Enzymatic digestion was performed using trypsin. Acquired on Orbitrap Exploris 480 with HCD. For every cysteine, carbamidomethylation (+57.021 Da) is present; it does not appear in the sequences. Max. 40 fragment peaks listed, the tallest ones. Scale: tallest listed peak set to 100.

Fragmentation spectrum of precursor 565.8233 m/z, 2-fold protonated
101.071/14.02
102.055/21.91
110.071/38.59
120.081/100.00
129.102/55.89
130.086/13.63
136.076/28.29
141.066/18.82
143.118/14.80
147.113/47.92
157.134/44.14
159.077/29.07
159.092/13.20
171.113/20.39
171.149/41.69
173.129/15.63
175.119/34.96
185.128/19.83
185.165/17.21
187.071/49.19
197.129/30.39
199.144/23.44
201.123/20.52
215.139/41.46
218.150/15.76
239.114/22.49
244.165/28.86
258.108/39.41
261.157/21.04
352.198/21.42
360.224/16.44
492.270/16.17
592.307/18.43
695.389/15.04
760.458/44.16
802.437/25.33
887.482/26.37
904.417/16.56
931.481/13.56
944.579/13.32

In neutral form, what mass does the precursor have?
The m/z less the proton mass (1.00728), all multiplied by 2, is 1129.632 Da.

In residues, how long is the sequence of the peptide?
11 residues long.

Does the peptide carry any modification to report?
No, none.

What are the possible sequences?
GEALSTLVVNK (99%)

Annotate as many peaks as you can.
| m/z | ion |
|---|---|
| 129.102 | y1-H2O |
| 187.071 | b2 |
| 147.113 | y1 |
| 760.458 | y7 |
| 258.108 | b3 |
| 159.077 | a2 |
| 102.055 | imm(E) |
| 261.157 | y2 |
| 360.224 | y3 |
| 130.086 | y1-NH3 |
| 944.579 | y9 |

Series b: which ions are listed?
b2 and b3.

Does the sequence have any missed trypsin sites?
Count: 0.

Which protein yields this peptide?
Chaperonin GroEL (groL, A0A2A2UKJ4, Streptomyces albidoflavus), residues 254 to 264 (other genes whose proteins hold it: 1).